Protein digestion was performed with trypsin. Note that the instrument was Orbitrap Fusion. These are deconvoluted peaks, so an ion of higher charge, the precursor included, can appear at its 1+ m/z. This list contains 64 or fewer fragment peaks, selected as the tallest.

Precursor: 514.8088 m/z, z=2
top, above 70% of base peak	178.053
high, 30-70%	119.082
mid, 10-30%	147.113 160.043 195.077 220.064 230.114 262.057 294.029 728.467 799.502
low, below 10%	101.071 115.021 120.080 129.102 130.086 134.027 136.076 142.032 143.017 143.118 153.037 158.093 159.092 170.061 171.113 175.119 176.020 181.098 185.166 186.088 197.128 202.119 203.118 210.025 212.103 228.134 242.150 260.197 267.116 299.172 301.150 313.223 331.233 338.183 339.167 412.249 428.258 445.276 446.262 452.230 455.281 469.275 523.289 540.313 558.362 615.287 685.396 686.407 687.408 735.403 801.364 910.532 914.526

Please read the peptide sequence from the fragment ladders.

The precursor at m/z 514.8088, charge 2+, has a neutral mass of 1027.603 Da.

For the y series, read from the C-terminus and start from water plus a proton (19.018):
y1 147.113: +128.095 = K
y2 260.197: +113.084 = L/I
y3 331.233: +71.036 = A
y4 445.276: +114.043 = N
y5 558.362: +113.086 = L/I
y7 728.467: +170.105 = possibly A + V, or G + L/I
y8 799.502: +71.035 = A
What remains between the final y ion and the whole peptide (MH+)? 229.11 = possibly Q + T

b ladder, read from the N-terminal end, beginning with a proton (1.007):
b2 230.114: +229.107 = possibly Q + T
b3 301.150: +71.036 = A

Sequence with mass gaps: (229.107 Da)A(170.105 Da)LNALK. Mass does not tell L from I, so L stands for either.

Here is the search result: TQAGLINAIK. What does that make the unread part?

TQ accounts for the 229.107 gap (calc. 229.106).
GL accounts for the 170.105 gap (calc. 170.106).
The whole peptide comes to 1027.603 Da, against 1027.603 measured.

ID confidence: almost certain, 99%
Fragment annotation:
* 230.11 = b(2)+
* 799.50 = y(8)+
* 728.47 = y(7)+
* 147.11 = y(1)+
* 558.36 = y(5)+
* 129.10 = y(1)-H2O+
* 445.28 = y(4)+
* 202.12 = a(2)+
* 242.15 = int. AGL
* 301.15 = b(3)+
* 299.17 = int. INA
* 212.10 = b(2)-H2O+
* 260.20 = y(2)+
* 101.07 = imm Q
* 331.23 = y(3)+
* 130.09 = y(1)-NH3+
* 910.53 = y(9)-NH3+
* 313.22 = y(3)-H2O+